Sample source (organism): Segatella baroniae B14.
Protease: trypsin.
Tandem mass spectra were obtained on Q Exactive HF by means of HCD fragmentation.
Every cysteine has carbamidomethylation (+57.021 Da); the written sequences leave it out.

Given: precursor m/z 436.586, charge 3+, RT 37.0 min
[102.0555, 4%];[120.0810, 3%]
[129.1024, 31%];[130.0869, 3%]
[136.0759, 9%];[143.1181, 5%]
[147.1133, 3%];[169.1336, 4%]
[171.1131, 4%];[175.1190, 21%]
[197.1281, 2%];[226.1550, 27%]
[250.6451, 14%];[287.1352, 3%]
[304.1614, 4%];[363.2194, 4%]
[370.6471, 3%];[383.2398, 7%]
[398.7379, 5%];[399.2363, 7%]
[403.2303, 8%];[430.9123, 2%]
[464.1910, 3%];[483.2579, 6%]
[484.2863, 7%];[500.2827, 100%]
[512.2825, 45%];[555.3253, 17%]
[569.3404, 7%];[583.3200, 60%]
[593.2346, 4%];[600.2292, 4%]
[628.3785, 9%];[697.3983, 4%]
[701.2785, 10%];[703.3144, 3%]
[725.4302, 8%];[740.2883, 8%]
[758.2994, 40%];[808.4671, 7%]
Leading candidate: (+27.99)-RVVEAPKPVER
Assignment confidence: 80%
Precursor neutral mass: 1306.736 Da
Annotated peaks:
500.2827,y(4)
583.3200,b(5)
512.2825,b(4)
226.1550,int PK
175.1190,y(1)
555.3253,a(5)
250.6451,y(4)++
628.3785,y(5)
403.2303,y(3)
725.4302,y(6)
808.4671,b(7)
383.2398,b(3)
484.2863,a(4)
483.2579,y(4)-NH3
398.7379,y(7)++
304.1614,y(2)
363.2194,y(6)++
102.0555,imm(E)
169.1336,int PV-CO
287.1352,y(2)-NH3
197.1281,int PV
430.9123,precursor-NH3+++